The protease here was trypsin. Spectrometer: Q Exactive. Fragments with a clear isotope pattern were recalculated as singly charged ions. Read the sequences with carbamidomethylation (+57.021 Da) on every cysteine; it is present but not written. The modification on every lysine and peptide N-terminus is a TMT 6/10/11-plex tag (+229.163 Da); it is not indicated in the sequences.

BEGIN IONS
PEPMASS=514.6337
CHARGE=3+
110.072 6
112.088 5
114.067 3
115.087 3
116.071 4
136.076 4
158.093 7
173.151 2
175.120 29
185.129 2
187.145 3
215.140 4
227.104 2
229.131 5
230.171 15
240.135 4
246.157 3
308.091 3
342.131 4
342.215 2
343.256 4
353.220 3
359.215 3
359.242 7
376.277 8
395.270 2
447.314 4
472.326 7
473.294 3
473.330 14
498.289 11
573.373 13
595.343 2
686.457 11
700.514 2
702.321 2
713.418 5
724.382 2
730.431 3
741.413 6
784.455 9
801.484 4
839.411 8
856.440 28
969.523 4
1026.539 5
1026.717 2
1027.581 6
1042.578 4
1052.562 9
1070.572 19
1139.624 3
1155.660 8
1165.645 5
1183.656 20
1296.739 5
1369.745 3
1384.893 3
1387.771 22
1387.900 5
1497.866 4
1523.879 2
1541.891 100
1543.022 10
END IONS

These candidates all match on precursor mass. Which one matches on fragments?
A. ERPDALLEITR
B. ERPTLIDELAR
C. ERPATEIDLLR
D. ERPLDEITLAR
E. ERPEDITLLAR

Candidate E.

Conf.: very high, 99%
Labelled peaks: 1541.891 p | 175.120 y1 | 856.440 b5 | 1183.656 b8 | 1070.572 b7 | 230.171 intact tag | 573.373 y5 | 686.457 y6 | 498.289 b2-NH3 | 1052.562 b7-H2O | 784.455 y7-NH3 | 1155.660 a8 | 839.411 b5-NH3 | 158.093 y1-NH3 | 472.326 y4 | 359.242 y3 | 1027.581 y9 | 741.413 b4 | 1296.739 b9 | 112.088 imm(R-NH3) | 1165.645 b8-H2O | 229.131 y2-NH3 | 713.418 a4 | 801.484 y7 | 969.523 b6 | 342.131 PED internal | 215.140 IT internal | 1042.578 a7 | 187.145 IT-CO internal | 246.157 y2 | 359.215 b1 | 342.215 y3-NH3 | 724.382 b4-NH3 | 595.343 b3-NH3 | 185.129 LA internal | 227.104 PE internal